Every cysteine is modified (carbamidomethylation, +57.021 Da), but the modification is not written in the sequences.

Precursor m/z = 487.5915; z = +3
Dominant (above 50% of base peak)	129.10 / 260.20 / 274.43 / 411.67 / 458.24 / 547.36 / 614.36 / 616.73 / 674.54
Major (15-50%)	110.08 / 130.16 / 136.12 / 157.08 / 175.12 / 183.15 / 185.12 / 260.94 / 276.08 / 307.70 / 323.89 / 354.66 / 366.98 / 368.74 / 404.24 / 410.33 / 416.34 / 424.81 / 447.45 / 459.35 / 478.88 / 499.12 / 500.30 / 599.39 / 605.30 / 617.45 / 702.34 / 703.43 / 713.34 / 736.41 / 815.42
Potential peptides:
1. RGVPHVLEDPEGR (99%)
Mods: none
Theoretical neutral mass: 1459.7532 Da
Precursor mass error: -0.3 ppm
Bonds covered: 6 of 12
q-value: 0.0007
From protein: Apicoplast-associated thioredoxin family protein Atrx1 (TGME49_312110, S8EUK3)
Organism: Toxoplasma gondii
Order taken from the database: R1-P4, E8-D9, P10-G12
Identified fragments:
  175.12 y1
  458.24 y4
  702.34 y6
  815.42 y7
  410.33 b4
  547.36 b5
  274.43 b5++
  323.89 b6++
  129.10 a1
  157.08 b3++ or y1-H2O
  110.08 imm(H)
  459.35 y4 13C

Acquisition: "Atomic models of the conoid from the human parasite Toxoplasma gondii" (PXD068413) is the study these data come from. Sampled organism(s): Toxoplasma gondii. Digestion was done with trypsin. Instrument for these spectra: Orbitrap Eclipse. Expect fragment mass errors of up to 0.5 m/z.